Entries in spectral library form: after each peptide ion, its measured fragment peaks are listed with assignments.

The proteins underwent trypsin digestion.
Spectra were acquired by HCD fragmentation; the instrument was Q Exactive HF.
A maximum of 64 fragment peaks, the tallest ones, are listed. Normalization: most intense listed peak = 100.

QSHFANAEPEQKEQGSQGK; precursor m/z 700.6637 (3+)
147.113 = 11 <y(1)>; 186.088 = 10 <internal AN>; 186.124 = 8 <y(2)-H2O>;
198.088 = 12 <b(2)-H2O>; 199.108 = 12 <internal EP-CO>; 204.135 = 33 <y(2)>;
227.103 = 25 <internal EP>; 240.135 = 10; 285.137 = 12 <internal HF>;
334.153 = 11 <b(6)-H2O^2>; 335.147 = 17 <b(3)-H2O>; 336.130 = 26 <b(3)-NH3>;
353.158 = 19 <b(3)>; 355.161 = 22 <internal PEQ>; 369.671 = 9 <b(7)-H2O^2>;
370.166 = 10 <b(7)-NH3^2>; 419.228 = 9 <y(4)>; 431.226 = 8 <y(8)^2>;
434.192 = 10 <b(8)-H2O^2>; 455.207 = 11; 476.249 = 25 <y(5)>;
482.219 = 9 <b(4)-H2O>; 483.195 = 15 <b(4)-NH3>; 486.253 = 11 <y(9)-H2O^2>;
486.745 = 17 <y(9)-NH3^2>; 495.258 = 8 <y(9)^2>; 500.227 = 10 <b(4)>;
554.239 = 15 <b(5)-NH3>; 587.279 = 12 <y(6)-NH3>; 590.294 = 8;
599.794 = 20 <y(11)-NH3^2>; 600.305 = 10; 604.312 = 21 <y(6)>;
608.305 = 100 <y(11)^2>; 623.289 = 9; 628.968 = 24 <y(17)^3>;
658.317 = 9; 663.815 = 8 <y(12)-H2O^2>; 667.288 = 8;
668.283 = 23 <b(6)-NH3>; 670.295 = 18; 685.311 = 10 <b(6)>;
688.987 = 19; 694.663 = 35 <precursor-H2O^3>; 694.993 = 71 <precursor-NH3^3>;
715.343 = 12 <y(7)-H2O>; 733.350 = 47 <y(7)>; 738.337 = 13 <b(7)-H2O>;
739.320 = 33 <b(7)-NH3>; 756.346 = 19 <b(7)>; 765.362 = 11 <y(14)^2>;
800.884 = 22 <y(15)^2>; 861.443 = 38 <y(8)>; 867.377 = 39 <b(8)-H2O>;
868.366 = 53 <b(8)-NH3>; 874.418 = 24 <y(16)^2>; 885.388 = 38 <b(8)>;
942.952 = 17 <y(17)^2>; 943.442 = 9; 972.484 = 16 <y(9)-NH3>;
989.502 = 21 <y(9)>; 1118.543 = 14 <y(10)>; 1198.575 = 15 <y(11)-NH3>;
1215.599 = 73 <y(11)>
Confidence: very high